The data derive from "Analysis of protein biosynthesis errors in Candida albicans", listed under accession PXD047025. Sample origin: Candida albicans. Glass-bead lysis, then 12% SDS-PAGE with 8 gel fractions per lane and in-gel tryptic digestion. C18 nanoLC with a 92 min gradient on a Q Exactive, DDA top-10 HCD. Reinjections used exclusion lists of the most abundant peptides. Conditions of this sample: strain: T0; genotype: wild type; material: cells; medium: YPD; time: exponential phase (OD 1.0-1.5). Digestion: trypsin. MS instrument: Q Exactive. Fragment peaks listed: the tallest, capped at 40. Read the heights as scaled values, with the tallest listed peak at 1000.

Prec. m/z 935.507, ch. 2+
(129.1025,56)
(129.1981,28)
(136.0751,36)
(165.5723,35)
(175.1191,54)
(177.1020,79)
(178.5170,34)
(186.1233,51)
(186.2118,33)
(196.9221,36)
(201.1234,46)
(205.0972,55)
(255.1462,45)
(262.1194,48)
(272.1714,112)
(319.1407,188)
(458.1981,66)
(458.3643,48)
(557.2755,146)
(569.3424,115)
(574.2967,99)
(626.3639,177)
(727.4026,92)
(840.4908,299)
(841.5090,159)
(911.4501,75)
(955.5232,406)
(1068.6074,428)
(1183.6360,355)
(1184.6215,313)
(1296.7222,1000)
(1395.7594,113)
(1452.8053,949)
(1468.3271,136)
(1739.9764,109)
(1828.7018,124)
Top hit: GFNVGVLDIDLTGPSLPR
ID confidence: very high, 99%
PTMs: none; Chemical formula: C84H136N22O26; Theoretical neutral mass: 1868.9996 Da; Bond coverage: 13 of 17; Source protein: Cytosolic Fe-S cluster assembly factor CFD1 (CFD1, Q59YD9); Position in protein: 46-63; Precursor neutral mass: 1868.999 Da; Residues whose order the peaks leave open: G1-F2, G5-V6, P14-L16
Annotated peaks: {"175.12": "y1", "177.10": "a2", "201.12": "int SL", "205.10": "b2", "255.15": "y2-NH3", "262.12": "int FN", "272.17": "y2", "319.14": "b3", "458.20": "b5-NH3", "557.28": "b6-NH3", "569.34": "y5", "574.30": "b6", "626.36": "y6", "727.40": "y7", "840.49": "y8", "955.52": "y9", "1068.61": "y10", "1183.64": "y11", "1296.72": "y12", "1452.81": "y14"}